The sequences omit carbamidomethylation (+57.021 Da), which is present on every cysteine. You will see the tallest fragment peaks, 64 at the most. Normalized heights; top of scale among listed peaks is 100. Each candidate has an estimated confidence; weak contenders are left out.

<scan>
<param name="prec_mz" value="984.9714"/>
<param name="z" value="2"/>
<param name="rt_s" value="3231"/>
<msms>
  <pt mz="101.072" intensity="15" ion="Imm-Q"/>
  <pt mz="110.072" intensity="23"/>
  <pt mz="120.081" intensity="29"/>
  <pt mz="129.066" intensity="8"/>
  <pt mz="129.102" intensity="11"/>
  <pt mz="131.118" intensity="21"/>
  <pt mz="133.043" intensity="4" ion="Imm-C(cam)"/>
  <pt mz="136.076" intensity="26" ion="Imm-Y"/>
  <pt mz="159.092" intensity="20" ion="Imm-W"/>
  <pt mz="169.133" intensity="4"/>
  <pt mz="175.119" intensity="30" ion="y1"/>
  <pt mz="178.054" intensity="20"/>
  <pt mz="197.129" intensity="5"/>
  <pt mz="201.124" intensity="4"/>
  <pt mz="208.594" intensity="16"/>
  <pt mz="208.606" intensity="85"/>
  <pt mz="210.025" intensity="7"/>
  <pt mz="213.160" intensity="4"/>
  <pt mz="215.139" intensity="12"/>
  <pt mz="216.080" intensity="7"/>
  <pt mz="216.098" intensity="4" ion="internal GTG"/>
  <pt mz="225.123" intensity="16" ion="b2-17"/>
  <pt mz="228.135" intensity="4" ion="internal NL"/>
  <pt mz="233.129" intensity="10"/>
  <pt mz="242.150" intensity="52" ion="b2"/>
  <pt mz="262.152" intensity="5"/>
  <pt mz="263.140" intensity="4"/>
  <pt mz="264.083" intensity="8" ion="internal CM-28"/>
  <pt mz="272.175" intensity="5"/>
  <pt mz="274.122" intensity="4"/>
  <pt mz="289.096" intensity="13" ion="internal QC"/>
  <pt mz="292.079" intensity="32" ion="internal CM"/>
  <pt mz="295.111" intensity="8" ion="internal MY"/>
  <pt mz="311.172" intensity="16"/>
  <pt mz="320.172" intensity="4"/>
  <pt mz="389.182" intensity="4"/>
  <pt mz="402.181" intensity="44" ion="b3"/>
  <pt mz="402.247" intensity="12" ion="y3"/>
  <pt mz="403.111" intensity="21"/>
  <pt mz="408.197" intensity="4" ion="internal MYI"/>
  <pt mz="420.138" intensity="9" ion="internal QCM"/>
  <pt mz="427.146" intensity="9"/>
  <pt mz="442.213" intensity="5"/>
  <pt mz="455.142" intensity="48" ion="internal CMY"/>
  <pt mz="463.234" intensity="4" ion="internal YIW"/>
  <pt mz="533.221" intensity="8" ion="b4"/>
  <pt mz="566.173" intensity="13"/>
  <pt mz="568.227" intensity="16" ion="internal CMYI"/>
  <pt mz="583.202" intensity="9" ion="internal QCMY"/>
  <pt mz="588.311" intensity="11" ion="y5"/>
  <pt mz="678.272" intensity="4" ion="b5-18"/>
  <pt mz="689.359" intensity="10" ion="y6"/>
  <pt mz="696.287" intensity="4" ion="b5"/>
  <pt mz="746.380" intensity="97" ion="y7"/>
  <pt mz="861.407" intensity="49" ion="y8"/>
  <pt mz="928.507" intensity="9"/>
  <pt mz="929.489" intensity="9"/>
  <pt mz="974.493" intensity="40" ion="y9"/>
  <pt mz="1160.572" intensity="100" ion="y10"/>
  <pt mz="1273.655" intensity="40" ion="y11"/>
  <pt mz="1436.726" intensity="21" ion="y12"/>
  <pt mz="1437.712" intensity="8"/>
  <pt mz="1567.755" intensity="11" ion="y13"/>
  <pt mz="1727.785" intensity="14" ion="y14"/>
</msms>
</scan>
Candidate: IQCMYIWIDGTGENLR
Est. probability: 99%
Mods: only the fixed ones
Formula: C86H133N23O26S2
Calculated monoisotopic mass: 1967.9234 Da
Intensity explained: 67%
Precursor neutral mass: 1967.928 Da
Residues the ladder does not order: I1-Q2, G12-E13, N14-L15

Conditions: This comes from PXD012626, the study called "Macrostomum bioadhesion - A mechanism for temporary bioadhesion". Sampled organism(s): Macrostomum lignano. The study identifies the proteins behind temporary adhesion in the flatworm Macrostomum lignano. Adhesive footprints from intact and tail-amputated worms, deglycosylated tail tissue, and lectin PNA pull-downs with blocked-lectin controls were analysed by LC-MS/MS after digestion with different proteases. The sample: strain: DV1; material: tail tissue; extract: deglycosylated. Protease for the digest: trypsin. Acquisition details: instrument Q Exactive, fragmentation HCD.